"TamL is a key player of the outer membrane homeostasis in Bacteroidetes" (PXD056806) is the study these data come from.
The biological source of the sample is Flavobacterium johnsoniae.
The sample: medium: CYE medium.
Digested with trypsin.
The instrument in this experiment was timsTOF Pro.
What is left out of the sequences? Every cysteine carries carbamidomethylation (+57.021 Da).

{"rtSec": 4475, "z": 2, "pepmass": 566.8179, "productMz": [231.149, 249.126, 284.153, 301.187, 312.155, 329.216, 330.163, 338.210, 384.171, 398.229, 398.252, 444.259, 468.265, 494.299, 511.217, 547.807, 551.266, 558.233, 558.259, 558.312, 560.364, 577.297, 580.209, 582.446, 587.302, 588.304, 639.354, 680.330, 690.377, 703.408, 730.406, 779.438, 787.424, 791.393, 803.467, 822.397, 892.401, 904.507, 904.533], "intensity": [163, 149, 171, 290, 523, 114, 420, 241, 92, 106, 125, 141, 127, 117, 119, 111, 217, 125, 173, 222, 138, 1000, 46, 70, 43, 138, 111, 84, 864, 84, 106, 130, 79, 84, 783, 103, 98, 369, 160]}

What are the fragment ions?
- y3, 301.187
- b3-H2O, 312.155
- b3, 330.163
- precursor-NH3++, 558.312
- y5, 577.297
- y6, 690.377
- b6, 703.408
- y7, 803.467
- y8, 904.507

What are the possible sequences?
DLTLIFEPGK, probability 99%

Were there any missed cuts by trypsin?
The peptide contains none.

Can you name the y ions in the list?
y3, y5, y6, y7 and y8.